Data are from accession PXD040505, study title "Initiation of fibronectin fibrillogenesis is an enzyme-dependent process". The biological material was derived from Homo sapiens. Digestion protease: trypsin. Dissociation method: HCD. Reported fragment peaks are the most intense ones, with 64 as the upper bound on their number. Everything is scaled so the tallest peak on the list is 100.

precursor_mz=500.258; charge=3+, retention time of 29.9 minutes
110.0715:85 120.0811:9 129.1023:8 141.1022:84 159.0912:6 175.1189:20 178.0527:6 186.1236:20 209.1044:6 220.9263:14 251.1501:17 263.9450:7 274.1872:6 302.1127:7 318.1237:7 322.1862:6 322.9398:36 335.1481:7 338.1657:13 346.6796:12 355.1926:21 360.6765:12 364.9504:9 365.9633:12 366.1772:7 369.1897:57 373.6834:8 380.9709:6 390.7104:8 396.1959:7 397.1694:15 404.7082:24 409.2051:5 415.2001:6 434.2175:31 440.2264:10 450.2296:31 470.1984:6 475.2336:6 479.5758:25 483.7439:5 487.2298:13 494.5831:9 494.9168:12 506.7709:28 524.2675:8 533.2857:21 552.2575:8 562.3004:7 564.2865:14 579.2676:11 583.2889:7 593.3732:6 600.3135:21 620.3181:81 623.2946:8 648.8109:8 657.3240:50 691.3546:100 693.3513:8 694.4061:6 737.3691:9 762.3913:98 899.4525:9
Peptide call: (cam)-KWDLHAASVVC(cam)R
Confidence: 0.75
Also possible: K(cam)WDLHAASVVC(cam)R (confidence 0.15)
The peaks do not settle the modification site.
Protein: Lysyl oxidase homolog 3 (LOXL3, P58215)
Location: 335-346
Measured neutral mass: 1497.752 Da
Fragment ions (best match): {"110.0715": "imm H", "159.0912": "imm W", "175.1189": "y1", "186.1236": "b1", "209.1044": "internal HA", "251.1501": "internal LH", "302.1127": "internal WD", "318.1237": "y2-NH3", "322.1862": "internal LHA", "335.1481": "y2", "360.6765": "b5-NH3²⁺", "366.1772": "internal DLH", "369.1897": "b5²⁺", "396.1959": "b6-NH3²⁺", "404.7082": "b6²⁺", "415.2001": "internal WDL", "434.2175": "y3", "440.2264": "b7²⁺", "450.2296": "y8²⁺", "470.1984": "b3-NH3", "475.2336": "b8-NH3²⁺", "483.7439": "b8²⁺", "487.2298": "b3", "494.5831": "prec-NH3³⁺", "494.9168": "prec-NH3³⁺ isotope", "506.7709": "y9²⁺", "524.2675": "b9-H2O²⁺", "533.2857": "y4", "552.2575": "internal WDLH", "564.2865": "y10²⁺", "583.2889": "b4-NH3", "600.3135": "b4", "620.3181": "y5", "648.8109": "y11-NH3²⁺", "657.3240": "y11²⁺", "691.3546": "y6", "737.3691": "b5", "762.3913": "y7", "899.4525": "y8"}